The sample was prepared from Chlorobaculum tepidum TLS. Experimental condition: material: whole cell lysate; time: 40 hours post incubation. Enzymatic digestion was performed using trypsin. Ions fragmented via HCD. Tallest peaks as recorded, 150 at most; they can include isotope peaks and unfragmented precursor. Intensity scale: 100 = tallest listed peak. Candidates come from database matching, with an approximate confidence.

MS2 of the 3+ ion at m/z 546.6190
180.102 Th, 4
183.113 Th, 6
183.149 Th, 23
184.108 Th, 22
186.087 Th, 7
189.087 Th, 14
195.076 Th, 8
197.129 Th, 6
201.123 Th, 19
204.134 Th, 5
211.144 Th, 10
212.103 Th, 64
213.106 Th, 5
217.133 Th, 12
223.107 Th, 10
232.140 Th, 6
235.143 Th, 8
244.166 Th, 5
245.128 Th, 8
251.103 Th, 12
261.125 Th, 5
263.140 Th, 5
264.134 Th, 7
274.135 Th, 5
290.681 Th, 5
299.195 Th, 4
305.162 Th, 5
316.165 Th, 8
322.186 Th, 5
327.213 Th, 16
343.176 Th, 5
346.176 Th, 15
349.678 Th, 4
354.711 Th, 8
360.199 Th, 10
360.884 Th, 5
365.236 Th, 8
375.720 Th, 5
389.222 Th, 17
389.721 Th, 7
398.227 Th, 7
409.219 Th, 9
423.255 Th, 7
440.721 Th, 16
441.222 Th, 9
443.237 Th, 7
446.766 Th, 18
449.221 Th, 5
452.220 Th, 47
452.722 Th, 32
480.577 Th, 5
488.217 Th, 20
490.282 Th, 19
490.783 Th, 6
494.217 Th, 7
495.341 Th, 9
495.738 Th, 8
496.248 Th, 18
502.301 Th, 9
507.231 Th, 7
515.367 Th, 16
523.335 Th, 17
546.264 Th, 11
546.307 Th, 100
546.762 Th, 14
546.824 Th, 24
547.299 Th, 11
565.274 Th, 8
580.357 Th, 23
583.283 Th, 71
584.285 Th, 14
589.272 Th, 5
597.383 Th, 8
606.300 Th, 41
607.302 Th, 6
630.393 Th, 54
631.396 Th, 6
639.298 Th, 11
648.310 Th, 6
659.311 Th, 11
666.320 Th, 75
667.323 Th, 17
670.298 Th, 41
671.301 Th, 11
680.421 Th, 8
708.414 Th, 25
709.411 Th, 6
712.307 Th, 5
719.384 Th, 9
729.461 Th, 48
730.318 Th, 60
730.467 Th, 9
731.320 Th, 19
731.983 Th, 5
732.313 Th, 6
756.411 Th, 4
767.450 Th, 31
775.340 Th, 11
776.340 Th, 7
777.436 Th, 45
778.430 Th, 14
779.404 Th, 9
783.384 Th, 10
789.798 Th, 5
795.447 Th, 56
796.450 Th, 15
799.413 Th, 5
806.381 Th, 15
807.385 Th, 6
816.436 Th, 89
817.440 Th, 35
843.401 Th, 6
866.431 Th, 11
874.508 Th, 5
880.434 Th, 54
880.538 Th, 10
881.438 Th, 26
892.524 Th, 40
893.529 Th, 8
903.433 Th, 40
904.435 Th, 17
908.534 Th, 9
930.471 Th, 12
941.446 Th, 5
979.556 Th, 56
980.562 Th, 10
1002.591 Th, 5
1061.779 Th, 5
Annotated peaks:
322.186  y2 +FR
409.219  y3 +S
496.248  y4 +S
583.283  y5 +S
730.318  y6 +M(ox)
843.401  y7 +I
327.213  b3 +GLR
523.335  b5 +PV
580.357  b6 +G
290.681  b6²⁺
708.414  b7 +Q
354.711  b7²⁺
795.447  b8 +S
398.227  b8²⁺
908.534  b9 +I
305.162  y2-NH3
565.274  y5-H2O
666.320  y6-CH4SO
712.307  y6-H2O
779.404  y7-CH4SO
866.431  y8-CH4SO
777.436  b8-H2O
389.222  b8-H2O²⁺
495.341  a5
680.421  a7
767.450  a8
880.538  a9
389.721  b8-H2O²⁺ isotope
584.285  y5 isotope
667.323  y6-CH4SO isotope
709.411  b7 isotope
731.320  y6 isotope
796.450  b8 isotope
Plausible peptides:
- GLRPVGQSIM(ox)SSSFR	0.99
Mods: oxidation on M10
Molecular formula: C69H116N22O22S
Monoisotopic mass: 1636.8355 Da
Error: -0.2 ppm
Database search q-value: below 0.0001
Protein: Precorrin-3B C17-methyltransferase/precorrin-8X methylmutase (cbiCH, Q8KFE0)
Residues: 262-276
Organism: Chlorobaculum tepidum
Measured neutral mass: 1636.835 Da